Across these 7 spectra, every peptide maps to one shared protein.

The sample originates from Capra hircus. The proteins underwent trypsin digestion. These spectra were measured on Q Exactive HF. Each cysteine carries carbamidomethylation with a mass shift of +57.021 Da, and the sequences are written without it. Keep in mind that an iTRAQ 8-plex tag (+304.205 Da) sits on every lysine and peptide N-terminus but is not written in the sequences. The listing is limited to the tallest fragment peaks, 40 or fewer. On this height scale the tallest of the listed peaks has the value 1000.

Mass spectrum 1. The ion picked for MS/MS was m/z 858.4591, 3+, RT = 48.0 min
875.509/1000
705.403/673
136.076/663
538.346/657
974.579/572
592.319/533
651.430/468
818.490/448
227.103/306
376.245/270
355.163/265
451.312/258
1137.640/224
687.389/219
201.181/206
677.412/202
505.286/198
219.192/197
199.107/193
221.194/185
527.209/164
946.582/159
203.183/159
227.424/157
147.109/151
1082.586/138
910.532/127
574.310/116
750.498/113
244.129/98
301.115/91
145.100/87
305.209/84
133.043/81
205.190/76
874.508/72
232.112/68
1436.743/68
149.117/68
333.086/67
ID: AESLIGVYPEQGDCVISK, probability 99%
Fragment ions: [(133.04, "immonium C(cam)"), (136.08, "immonium Y"), (199.11, "internal-PE-CO"), (227.10, "internal-PE"), (301.12, "internal-QGD"), (305.21, "tag ion"), (333.09, "internal-GDC"), (376.25, "b1"), (451.31, "y1"), (505.29, "b2"), (527.21, "internal-PEQGD"), (538.35, "y2"), (574.31, "b3-H2O"), (592.32, "b3"), (651.43, "y3"), (677.41, "a4"), (687.39, "b4-H2O"), (705.40, "b4"), (750.50, "y4"), (818.49, "b5"), (875.51, "b6"), (910.53, "y5"), (946.58, "a7"), (974.58, "b7"), (1082.59, "y7"), (1137.64, "b8"), (1436.74, "y10")]

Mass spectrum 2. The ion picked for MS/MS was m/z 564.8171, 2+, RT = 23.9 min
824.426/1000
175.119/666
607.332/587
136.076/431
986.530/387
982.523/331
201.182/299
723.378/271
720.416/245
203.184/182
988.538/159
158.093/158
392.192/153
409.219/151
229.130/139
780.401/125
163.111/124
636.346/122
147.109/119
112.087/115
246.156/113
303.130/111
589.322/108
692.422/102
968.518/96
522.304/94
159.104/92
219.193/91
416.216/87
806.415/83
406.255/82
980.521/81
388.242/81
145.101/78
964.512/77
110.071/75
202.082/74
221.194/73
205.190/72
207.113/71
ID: TSNIYAR, probability 99%
Fragment ions: [(112.09, "immonium R-NH3"), (136.08, "immonium Y"), (158.09, "y1-NH3"), (175.12, "y1"), (202.08, "internal-SN"), (229.13, "y2-NH3"), (246.16, "y2"), (392.19, "y3-NH3"), (409.22, "y3"), (522.30, "y4"), (589.32, "b3-H2O"), (607.33, "b3"), (636.35, "y5"), (692.42, "a4"), (720.42, "b4"), (723.38, "y6")]

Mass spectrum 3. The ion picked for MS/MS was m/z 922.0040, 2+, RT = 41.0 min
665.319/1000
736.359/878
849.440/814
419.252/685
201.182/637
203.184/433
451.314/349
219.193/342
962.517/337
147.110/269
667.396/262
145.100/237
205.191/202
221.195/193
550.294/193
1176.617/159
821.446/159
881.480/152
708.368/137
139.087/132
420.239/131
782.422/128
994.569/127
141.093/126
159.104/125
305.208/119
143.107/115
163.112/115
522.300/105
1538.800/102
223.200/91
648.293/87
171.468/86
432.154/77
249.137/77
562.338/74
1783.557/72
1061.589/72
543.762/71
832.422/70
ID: NMDAIIVDSEK, probability 99%
Fragment ions: [(305.21, "tag ion"), (419.25, "b1"), (451.31, "y1"), (522.30, "a2"), (550.29, "b2"), (562.34, "y2-H2O"), (648.29, "b3-NH3"), (665.32, "b3"), (667.40, "y3"), (736.36, "b4"), (782.42, "y4"), (821.45, "a5"), (832.42, "b5-NH3"), (849.44, "b5"), (881.48, "y5"), (962.52, "b6"), (994.57, "y6"), (1061.59, "b7"), (1176.62, "b8")]

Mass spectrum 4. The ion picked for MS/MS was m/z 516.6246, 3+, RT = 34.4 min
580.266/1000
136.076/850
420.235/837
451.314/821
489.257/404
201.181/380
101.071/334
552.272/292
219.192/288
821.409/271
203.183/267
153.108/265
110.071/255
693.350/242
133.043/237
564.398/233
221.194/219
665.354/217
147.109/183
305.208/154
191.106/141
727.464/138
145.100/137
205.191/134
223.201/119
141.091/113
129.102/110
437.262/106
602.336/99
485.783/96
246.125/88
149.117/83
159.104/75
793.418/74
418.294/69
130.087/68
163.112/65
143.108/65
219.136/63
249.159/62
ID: DCIQYIK, probability 99%
Fragment ions: [(101.07, "immonium Q"), (133.04, "immonium C(cam)"), (136.08, "immonium Y"), (305.21, "tag ion"), (420.24, "b1"), (451.31, "y1"), (552.27, "a2"), (564.40, "y2"), (580.27, "b2"), (665.35, "a3"), (693.35, "b3"), (727.46, "y3"), (821.41, "b4")]

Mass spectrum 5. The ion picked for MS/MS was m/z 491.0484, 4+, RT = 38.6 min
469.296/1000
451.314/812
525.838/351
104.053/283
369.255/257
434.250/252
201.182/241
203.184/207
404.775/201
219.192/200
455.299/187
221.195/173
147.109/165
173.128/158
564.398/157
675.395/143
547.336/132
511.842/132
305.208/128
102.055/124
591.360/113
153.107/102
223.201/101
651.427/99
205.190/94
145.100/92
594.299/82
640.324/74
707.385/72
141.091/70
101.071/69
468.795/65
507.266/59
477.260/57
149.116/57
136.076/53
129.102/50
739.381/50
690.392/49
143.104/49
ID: KAEIMESIK, probability 99%
Fragment ions: [(102.06, "immonium E"), (104.05, "immonium M"), (305.21, "tag ion"), (369.26, "b1++"), (404.78, "b2++"), (451.31, "y1"), (469.30, "b3++"), (525.84, "b4++"), (564.40, "y2"), (591.36, "b5++"), (651.43, "y3"), (690.39, "b7-H2O++")]

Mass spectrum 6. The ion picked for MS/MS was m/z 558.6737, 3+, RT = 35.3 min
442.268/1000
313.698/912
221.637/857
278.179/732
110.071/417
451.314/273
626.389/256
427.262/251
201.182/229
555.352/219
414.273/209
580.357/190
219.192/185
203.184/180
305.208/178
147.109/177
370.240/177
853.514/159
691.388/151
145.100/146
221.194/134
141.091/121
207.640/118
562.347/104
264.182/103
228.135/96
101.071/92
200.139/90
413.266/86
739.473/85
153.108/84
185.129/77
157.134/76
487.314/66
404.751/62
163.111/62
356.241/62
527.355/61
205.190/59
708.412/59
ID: HLALNLQEK, probability 99%
Fragment ions: [(101.07, "immonium Q"), (110.07, "immonium H"), (200.14, "internal-LN-CO"), (221.64, "b1++"), (228.14, "internal-LN"), (278.18, "b2++"), (305.21, "tag ion"), (313.70, "b3++"), (370.24, "b4++"), (414.27, "a1"), (427.26, "b5++"), (442.27, "b1"), (451.31, "y1"), (527.36, "a2"), (555.35, "b2"), (562.35, "y2-H2O"), (580.36, "y2"), (626.39, "b3"), (691.39, "y3-NH3"), (708.41, "y3"), (739.47, "b4"), (853.51, "b5")]

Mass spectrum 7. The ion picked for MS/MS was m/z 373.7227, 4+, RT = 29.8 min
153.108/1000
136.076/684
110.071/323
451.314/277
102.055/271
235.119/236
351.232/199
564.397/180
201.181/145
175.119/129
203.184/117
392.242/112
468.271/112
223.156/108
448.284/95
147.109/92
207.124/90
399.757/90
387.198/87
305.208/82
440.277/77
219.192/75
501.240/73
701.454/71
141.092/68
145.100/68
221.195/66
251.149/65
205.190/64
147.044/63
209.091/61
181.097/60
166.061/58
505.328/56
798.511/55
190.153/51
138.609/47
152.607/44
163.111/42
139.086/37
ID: YEPPHIK, probability 99%
Fragment ions: [(102.06, "immonium E"), (110.07, "immonium H"), (136.08, "immonium Y"), (305.21, "tag ion"), (351.23, "y3++"), (399.76, "y4++"), (440.28, "a1"), (448.28, "y5++"), (451.31, "y1"), (468.27, "b1"), (564.40, "y2"), (701.45, "y3"), (798.51, "y4")]

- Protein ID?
  Structural maintenance of chromosomes protein (SMC1A, A0A452DY79).

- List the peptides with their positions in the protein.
  KAEIMESIK (455-463), NMDAIIVDSEK (496-506), DCIQYIK (510-516), YEPPHIK (555-561), HLALNLQEK (681-689), TSNIYAR (924-930), AESLIGVYPEQGDCVISK (1152-1169).

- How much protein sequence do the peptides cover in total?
  The peptides include 68 of the 1188 residues of the protein (6%).